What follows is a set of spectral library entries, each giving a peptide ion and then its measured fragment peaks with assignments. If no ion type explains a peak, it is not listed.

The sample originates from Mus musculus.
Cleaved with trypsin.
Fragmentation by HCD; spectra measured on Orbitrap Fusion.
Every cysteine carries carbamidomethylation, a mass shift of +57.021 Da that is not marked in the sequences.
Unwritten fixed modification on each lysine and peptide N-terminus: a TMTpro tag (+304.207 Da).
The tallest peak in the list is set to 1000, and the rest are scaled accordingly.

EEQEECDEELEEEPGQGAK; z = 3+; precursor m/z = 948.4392
102.055 ... 88 imm(E)
241.083 ... 211 EE-H2O internal
243.135 ... 130 EL internal
245.078 ... 149 DE internal
259.093 ... 188 EE internal
276.065 ... 101 CD internal
283.141 ... 203 PGQ internal
372.177 ... 66 EEL internal
374.120 ... 116 DEE internal
374.220 ... 68 y5-NH3 2+
405.108 ... 135 ECD internal
422.749 ... 147 y6-NH3 2+
431.261 ... 604 y6 2+
434.259 ... 119 b1
451.322 ... 343 y1
522.360 ... 169 y2
534.151 ... 109 EECD internal
579.380 ... 461 y3
691.360 ... 277 b3
707.441 ... 115 y4
764.459 ... 172 y5
820.402 ... 222 b4
861.515 ... 1000 y6
1109.479 ... 267 b6
1224.503 ... 227 b7
1353.540 ... 160 b8
1482.589 ... 311 b9
1595.679 ... 69 b10
Estimated probability: 99%

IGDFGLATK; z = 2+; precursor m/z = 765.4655
305.216 ... 498 cleaved tag
390.306 ... 207 a1
418.300 ... 528 b1
451.322 ... 1000 y1
552.370 ... 160 y2
590.349 ... 360 b3
623.410 ... 150 y3
737.413 ... 79 b4
793.514 ... 129 y5
794.440 ... 123 b5
879.528 ... 77 a6
907.523 ... 127 b6
940.580 ... 174 y6
941.585 ... 182 y6 isotope
1112.635 ... 144 y8
Estimated probability: 99%